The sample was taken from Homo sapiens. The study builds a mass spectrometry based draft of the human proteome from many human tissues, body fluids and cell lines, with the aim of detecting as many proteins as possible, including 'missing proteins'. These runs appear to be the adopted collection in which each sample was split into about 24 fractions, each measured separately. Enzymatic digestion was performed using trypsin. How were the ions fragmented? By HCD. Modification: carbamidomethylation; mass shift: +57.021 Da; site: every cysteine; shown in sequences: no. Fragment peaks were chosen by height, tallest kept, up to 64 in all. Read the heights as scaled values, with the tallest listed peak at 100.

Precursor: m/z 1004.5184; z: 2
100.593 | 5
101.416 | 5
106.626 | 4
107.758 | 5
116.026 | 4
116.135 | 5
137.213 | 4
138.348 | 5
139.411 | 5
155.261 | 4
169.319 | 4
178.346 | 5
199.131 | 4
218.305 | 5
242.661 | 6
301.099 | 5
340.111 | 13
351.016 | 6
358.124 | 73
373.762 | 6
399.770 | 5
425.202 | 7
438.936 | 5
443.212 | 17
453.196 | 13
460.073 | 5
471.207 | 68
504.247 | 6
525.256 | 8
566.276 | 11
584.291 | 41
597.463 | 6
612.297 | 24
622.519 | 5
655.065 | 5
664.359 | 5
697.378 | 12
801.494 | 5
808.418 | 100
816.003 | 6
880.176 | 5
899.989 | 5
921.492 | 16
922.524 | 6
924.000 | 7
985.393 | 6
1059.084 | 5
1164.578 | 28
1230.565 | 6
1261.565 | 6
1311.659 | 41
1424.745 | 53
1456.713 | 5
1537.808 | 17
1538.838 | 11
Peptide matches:
#1 [+42.0106]-EEGLILFDQIPVSSGFSK | confident, 99%
Calculated mass: 2007.0201 Da | Explained intensity: 72% | Backbone bonds with an ion: 9 of 17 | From protein: Mucin-5B (MUC5B, Q9HC84) | Species: Homo sapiens | Neutral mass: 2007.022 Da
Annotation: 612.30 [y6]; 808.42 [y8]; 921.49 [y9]; 1164.58 [y11]; 1311.66 [y12]; 1424.75 [y13]; 1537.81 [y14]; 301.10 [b2]; 358.12 [b3]; 471.21 [b4]; 584.29 [b5]; 697.38 [b6]; 340.11 [b3-H2O]; 453.20 [b4-H2O]; 566.28 [b5-H2O]; 443.21 [a4]; 504.25 [int. LFDQ]